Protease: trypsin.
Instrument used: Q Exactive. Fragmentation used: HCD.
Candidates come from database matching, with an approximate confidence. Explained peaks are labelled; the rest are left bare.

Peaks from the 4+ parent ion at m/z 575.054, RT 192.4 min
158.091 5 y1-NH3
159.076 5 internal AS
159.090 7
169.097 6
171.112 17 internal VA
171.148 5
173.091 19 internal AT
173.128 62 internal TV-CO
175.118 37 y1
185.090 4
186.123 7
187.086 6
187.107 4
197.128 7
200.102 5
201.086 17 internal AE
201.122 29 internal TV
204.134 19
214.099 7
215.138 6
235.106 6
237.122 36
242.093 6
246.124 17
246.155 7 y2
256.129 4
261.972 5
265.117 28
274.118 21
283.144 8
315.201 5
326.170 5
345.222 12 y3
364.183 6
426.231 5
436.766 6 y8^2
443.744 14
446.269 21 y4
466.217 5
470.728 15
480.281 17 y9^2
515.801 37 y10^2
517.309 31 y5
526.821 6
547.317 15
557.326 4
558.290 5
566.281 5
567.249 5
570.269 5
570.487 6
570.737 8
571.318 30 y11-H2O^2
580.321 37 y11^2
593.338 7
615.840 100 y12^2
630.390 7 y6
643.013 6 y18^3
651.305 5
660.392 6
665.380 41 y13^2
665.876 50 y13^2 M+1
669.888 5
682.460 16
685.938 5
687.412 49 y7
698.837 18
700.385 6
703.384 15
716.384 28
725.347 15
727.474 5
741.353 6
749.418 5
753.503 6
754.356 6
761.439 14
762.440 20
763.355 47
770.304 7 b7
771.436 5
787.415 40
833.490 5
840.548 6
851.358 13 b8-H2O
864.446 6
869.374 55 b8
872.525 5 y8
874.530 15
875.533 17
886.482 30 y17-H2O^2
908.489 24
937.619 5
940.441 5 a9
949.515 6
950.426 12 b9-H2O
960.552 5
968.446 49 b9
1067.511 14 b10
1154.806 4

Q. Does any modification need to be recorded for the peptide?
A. Yes, the peptide has carbamidomethylation on K15.

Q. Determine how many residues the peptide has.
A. Residue count: 22.

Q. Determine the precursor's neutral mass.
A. Neutral mass = 4 × (m/z − 1.00728) = 2296.187 Da.

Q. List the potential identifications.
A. GDTPHFDVVVAEASK[Carbamidomethyl]GIATVAR (probable, 90%)

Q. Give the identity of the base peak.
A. Identity of m/z 615.840: y12^2 - the last 12 residues (AEASKGIATVAR), charge 2+.

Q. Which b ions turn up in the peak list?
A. b7, b8, b9 and b10.